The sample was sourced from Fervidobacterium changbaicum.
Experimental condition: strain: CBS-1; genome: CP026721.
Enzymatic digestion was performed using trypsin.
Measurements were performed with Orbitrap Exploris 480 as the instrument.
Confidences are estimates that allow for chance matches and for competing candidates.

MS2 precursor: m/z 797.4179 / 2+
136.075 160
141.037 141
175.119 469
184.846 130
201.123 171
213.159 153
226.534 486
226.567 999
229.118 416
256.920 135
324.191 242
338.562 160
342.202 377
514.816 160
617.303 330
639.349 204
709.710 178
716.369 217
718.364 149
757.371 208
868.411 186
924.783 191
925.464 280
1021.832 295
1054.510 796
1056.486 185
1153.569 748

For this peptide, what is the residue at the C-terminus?
R, arginine.

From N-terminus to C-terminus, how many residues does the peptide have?
Residues: 13.

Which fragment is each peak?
{"y1 +R": 175.119, "y5": 639.349, "y7 +ND": 868.411, "y8 +W": 1054.510, "y9 +V": 1153.569, "b2 +EV": 229.118, "b3 +L": 342.202, "b3-H2O": 324.191, "a2": 201.123, "VL internal": 213.159, "immonium Y": 136.075}

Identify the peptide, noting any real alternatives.
* EVLVVWNDTYISR 99%

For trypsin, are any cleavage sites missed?
No, none.

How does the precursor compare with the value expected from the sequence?
With a calculated m/z of 797.4172, the error comes to +0.9 ppm.

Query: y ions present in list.
y1, y5, y7, y8 and y9.